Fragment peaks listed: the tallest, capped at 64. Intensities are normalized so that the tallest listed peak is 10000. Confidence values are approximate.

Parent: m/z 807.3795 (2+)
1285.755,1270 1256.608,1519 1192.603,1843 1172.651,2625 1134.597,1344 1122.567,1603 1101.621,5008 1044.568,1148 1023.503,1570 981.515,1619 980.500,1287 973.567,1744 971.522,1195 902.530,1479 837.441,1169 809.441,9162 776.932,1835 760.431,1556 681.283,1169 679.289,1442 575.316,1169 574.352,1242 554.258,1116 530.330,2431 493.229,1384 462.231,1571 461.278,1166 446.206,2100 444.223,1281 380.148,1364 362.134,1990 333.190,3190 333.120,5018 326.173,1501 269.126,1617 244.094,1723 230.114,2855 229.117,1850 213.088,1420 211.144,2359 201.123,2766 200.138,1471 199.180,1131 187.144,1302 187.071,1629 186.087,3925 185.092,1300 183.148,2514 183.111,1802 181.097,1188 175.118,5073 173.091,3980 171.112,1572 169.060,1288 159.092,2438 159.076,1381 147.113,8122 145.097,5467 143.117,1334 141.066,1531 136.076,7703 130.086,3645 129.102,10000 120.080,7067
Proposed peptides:
1) TAGEGAM(+15.99)EYLIEWK, probability 99%
Explained intensity: 34%
Bond coverage: 7 of 13
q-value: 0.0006
Residues the ladder does not order: T1-A2, E4-M7, E8-L10
Peak labels:
| m/z | ion |
|---|---|
| 147.11 | y1 |
| 333.19 | y2 |
| 462.23 | y3 |
| 575.32 | y4 |
| 980.50 | y7 |
| 173.09 | b2 |
| 230.11 | b3 |
| 129.10 | y1-H2O |
| 130.09 | y1-NH3 |
| 444.22 | y3-H2O |
| 145.10 | a2 |
| 244.09 | int GEG |
| 136.08 | imm Y |
| 159.09 | imm W |

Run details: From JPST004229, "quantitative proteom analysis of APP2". In terms of species, the sample is from Arabidopsis thaliana. Enzyme used for proteolysis: trypsin. How were the spectra acquired? On Orbitrap Exploris 480, using HCD.